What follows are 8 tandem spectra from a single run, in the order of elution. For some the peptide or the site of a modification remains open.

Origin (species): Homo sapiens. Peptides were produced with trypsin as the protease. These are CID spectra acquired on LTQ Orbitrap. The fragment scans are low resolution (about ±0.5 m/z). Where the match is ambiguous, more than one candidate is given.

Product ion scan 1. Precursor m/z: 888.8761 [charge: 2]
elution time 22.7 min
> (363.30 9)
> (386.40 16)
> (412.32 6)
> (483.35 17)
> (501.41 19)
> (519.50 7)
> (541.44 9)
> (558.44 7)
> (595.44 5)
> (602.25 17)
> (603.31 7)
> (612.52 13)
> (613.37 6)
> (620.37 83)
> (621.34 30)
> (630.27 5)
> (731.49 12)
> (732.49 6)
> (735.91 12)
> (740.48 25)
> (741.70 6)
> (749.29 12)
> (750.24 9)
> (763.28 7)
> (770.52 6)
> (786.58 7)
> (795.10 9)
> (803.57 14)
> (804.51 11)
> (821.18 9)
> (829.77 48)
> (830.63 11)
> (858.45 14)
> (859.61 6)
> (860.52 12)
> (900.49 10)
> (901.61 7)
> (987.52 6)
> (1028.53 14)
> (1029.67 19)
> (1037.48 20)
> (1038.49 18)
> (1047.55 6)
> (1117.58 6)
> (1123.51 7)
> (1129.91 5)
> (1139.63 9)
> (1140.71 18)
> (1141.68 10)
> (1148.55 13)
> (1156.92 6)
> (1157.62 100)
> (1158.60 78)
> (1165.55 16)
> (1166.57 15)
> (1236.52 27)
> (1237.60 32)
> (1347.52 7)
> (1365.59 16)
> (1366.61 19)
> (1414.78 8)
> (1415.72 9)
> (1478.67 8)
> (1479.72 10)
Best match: VAQLEAQC[Carbamidomethyl]QEPC[Carbamidomethyl]KDT
Certainty: very strong
Modified residues: carbamidomethylation on C8 and carbamidomethylation on C12; Formula: C71H117N21O28S2; Backbone bonds with an ion: 10 of 14
Ions assigned:
363.30  y_3
412.32  b_4
519.50  y_8 2+
541.44  b_5
595.44  b_6-NH3
602.25  y_5-H2O
612.52  b_6
613.37  b_6 iso1
620.37  y_5
621.34  y_5 iso1
740.48  b_7
749.29  y_6
795.10  y_13-H2O 2+
829.77  b_14 2+
900.49  b_8
901.61  b_8 iso1
1028.53  b_9
1037.48  y_8
1139.63  b_10-H2O
1148.55  y_9-NH3
1157.62  b_10
1158.60  b_10 iso1
1165.55  y_9
1166.57  y_9 iso1
1236.52  y_10
1237.60  b_11-NH3
1347.52  y_11-H2O
1365.59  y_11
1414.78  b_12
1415.72  b_12 iso1
1478.67  y_12

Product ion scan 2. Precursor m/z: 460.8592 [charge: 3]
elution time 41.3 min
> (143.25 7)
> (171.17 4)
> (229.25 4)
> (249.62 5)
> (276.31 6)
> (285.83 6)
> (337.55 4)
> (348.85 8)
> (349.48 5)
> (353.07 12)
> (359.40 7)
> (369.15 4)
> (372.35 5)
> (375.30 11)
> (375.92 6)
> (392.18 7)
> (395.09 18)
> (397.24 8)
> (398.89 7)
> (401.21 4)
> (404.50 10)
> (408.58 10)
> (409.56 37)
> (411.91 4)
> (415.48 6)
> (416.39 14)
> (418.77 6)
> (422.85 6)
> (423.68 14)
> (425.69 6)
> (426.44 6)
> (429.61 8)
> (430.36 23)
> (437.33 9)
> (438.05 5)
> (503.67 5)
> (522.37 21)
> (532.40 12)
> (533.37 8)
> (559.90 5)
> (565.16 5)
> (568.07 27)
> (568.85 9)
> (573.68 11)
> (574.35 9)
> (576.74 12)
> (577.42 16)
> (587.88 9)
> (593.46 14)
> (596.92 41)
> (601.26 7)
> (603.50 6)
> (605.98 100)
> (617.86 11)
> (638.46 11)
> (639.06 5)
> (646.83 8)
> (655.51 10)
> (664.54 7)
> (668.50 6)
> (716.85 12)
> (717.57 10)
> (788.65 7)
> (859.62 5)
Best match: no reliable match

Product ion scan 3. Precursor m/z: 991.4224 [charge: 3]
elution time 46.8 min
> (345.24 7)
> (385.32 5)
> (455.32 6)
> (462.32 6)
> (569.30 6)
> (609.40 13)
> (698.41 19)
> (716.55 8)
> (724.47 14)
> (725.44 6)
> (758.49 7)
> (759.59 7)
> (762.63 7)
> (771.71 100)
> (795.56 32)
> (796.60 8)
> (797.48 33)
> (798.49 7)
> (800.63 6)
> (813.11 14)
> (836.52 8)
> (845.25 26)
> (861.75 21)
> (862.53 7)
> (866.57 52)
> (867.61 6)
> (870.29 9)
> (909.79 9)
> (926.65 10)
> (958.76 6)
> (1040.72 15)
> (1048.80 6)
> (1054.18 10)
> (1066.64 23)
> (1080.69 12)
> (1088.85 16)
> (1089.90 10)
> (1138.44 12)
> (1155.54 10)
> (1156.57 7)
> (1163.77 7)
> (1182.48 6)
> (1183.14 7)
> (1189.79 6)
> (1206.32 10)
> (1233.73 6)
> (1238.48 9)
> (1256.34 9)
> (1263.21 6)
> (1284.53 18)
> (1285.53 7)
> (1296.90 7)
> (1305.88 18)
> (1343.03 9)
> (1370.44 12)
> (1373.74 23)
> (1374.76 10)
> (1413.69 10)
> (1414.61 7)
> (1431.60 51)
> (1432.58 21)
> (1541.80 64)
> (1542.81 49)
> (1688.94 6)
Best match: SHC[Carbamidomethyl]IAEVENDEM[Oxidation]PAD[Dehydrated]LPSLAADFVESK
Certainty: strong
Modified residues: carbamidomethylation on C3, oxidation on M12 and dehydration on D15; Formula: C126H194N32O47S2; Backbone bonds with an ion: 20 of 26
Ions assigned:
345.24  y_3-H2O
385.32  b_3
462.32  y_4
569.30  b_5
609.40  y_5
698.41  b_6
716.55  b_12 2+
724.47  y_6
725.44  y_6 iso1
762.63  y_15-H2O 2+
771.71  y_15 2+
795.56  y_7
796.60  y_7 iso1
797.48  b_7
798.49  b_7 iso1
800.63  b_14 2+
845.25  y_16 2+
866.57  y_8
867.61  y_8 iso1
909.79  y_17 2+
926.65  b_8
1040.72  b_9
1054.18  b_19 2+
1066.64  y_10
1080.69  b_20-H2O 2+
1088.85  y_20 2+
1138.44  y_21 2+ or b_10-NH3
1155.54  b_10
1156.57  b_10 iso1
1163.77  y_11
1182.48  b_22 2+
1238.48  y_23 2+
1256.34  b_23 2+
1284.53  b_11
1285.53  b_11 iso1
1296.90  b_24-H2O 2+
1305.88  b_24 2+
1370.44  b_25 2+
1373.74  y_13
1413.69  b_26 2+ or b_12-H2O
1431.60  b_12
1432.58  b_12 iso1
1541.80  y_15
1542.81  y_15 iso1
1688.94  y_16

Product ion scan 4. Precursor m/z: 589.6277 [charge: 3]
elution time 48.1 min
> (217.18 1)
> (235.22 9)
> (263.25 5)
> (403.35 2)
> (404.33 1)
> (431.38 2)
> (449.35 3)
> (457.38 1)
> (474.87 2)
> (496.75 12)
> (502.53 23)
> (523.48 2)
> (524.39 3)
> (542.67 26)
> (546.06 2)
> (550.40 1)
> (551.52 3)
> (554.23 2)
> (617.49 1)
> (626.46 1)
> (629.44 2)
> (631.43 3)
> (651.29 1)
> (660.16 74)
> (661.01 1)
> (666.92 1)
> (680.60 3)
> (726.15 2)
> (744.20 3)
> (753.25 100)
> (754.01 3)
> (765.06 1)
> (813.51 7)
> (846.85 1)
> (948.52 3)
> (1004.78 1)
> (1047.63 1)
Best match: DFWGEKPNLSYIIGK
Certainty: strong
Modified residues: none; Formula: C84H123N19O23; Backbone bonds with an ion: 5 of 14
Ions assigned:
235.22  a_2
263.25  b_2
449.35  b_3
496.75  y_13-H2O 3+ or y_13-NH3 3+
502.53  y_13 3+
551.52  y_14 3+
631.43  y_11 2+
660.16  y_12 2+
680.60  y_6
744.20  y_13-H2O 2+
753.25  y_13 2+

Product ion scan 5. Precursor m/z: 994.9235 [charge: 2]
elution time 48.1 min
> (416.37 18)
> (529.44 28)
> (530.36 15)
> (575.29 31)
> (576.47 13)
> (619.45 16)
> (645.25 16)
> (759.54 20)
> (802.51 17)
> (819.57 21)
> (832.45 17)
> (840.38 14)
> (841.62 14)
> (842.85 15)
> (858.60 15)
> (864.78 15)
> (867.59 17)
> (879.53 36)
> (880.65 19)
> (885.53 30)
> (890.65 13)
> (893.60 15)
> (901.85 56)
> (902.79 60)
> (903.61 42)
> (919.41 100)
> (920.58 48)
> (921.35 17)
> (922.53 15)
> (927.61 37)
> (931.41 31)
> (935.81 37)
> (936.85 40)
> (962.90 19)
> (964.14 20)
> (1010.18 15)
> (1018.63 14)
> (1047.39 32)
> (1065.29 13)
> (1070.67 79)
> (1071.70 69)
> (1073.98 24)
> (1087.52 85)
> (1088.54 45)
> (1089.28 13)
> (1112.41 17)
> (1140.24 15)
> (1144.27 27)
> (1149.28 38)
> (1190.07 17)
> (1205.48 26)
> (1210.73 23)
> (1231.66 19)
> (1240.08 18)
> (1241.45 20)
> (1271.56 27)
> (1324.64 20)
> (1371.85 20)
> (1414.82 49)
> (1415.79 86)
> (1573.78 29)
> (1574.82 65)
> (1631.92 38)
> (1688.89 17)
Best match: YGPPC[Carbamidomethyl]PSC[Carbamidomethyl]PAPEFLGGPSV
Certainty: moderate
Ions assigned:
416.37  y_5
529.44  y_6
575.29  b_5
576.47  b_5 iso1
759.54  b_7
919.41  b_8
920.58  b_8 iso1
1070.67  y_11
1087.52  b_10
1088.54  b_10 iso1
1414.82  y_14
1573.78  b_14
1574.82  y_15

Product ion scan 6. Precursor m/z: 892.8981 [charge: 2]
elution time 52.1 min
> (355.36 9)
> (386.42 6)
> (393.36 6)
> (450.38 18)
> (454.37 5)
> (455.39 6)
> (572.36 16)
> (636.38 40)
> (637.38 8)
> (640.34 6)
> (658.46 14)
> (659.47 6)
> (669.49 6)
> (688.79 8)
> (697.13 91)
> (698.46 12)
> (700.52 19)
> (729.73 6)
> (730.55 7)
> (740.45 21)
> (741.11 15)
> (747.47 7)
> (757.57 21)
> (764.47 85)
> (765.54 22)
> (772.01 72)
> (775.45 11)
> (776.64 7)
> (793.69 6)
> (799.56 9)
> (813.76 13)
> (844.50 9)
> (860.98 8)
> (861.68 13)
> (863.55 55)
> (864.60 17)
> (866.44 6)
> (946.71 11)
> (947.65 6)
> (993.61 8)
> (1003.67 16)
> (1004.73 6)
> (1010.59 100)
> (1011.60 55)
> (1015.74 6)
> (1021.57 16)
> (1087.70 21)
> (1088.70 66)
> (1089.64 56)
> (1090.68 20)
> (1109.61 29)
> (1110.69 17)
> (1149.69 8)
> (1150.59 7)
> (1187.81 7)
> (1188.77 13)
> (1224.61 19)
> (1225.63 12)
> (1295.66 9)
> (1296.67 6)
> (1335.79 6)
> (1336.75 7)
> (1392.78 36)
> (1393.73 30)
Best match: TGFSPADVFVQWM[Oxidation]QR
Certainty: very strong
Modified residues: oxidation on M13; Formula: C81H117N21O23S; Backbone bonds with an ion: 10 of 14
Ions assigned:
393.36  b_4
450.38  y_3
636.38  y_4
637.38  y_4 iso1
658.46  b_7-H2O
659.47  b_7-H2O iso1
697.13  y_11 2+
740.45  y_12 2+
764.47  y_5
765.54  y_5 iso1
775.45  b_8
776.64  b_8 iso1
863.55  y_6
864.60  y_6 iso1
1003.67  b_10-H2O
1004.73  b_10-H2O iso1
1010.59  y_7
1011.60  y_7 iso1
1021.57  b_10
1109.61  y_8
1110.69  y_8 iso1
1149.69  b_11
1150.59  b_11 iso1
1224.61  y_9
1225.63  y_9 iso1
1295.66  y_10
1296.67  y_10 iso1
1335.79  b_12
1392.78  y_11
1393.73  y_11 iso1

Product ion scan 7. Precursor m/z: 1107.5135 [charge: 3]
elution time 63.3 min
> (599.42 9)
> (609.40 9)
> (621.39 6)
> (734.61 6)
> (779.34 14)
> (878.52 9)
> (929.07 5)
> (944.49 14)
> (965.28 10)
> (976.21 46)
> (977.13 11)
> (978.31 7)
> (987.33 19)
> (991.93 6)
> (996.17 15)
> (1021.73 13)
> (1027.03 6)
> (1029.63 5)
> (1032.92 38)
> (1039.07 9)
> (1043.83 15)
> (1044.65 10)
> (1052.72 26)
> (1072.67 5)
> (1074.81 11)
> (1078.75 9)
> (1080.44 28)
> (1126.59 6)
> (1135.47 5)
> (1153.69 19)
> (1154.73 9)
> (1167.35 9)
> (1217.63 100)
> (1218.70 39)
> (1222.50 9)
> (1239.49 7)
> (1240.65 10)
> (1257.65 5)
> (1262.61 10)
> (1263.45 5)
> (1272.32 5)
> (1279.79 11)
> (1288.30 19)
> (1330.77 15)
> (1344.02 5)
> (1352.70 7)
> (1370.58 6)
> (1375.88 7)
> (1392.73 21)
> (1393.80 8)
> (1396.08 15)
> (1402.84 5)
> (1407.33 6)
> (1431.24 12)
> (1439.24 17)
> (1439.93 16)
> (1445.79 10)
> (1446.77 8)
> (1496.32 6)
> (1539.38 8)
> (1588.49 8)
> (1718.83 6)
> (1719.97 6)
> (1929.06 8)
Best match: none found

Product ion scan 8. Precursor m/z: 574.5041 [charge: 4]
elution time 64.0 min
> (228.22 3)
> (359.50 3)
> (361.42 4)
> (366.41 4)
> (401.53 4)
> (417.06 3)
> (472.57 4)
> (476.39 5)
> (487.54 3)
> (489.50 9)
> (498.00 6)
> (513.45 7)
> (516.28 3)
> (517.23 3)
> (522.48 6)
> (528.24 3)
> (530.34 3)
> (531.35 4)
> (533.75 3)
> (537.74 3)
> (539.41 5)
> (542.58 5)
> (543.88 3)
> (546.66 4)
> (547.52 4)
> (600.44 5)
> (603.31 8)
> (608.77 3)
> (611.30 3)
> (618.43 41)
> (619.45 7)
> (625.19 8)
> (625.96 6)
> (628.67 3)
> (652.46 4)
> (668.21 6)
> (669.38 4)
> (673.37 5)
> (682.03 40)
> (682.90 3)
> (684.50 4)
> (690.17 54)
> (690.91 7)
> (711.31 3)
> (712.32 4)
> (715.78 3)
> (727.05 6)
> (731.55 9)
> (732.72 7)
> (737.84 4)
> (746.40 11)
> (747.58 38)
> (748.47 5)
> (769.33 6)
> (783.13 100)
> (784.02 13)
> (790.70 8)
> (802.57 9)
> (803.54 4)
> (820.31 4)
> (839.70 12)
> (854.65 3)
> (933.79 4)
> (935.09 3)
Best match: VQLSNDFDEYIMAIEQTIK, carrying a calcium ion in place of two protons (+37.947 Da) at an undetermined site
Certainty: strong
Ions assigned:
228.22  b_2
361.42  y_3
489.50  y_4
600.44  y_5-H2O
618.43  y_5
619.45  y_5 iso1
625.19  b_10 2+
682.03  b_11 2+
731.55  y_6
746.40  y_12 2+
747.58  b_12 2+
783.13  b_13 2+
802.57  y_7
803.54  y_7 iso1
839.70  b_14 2+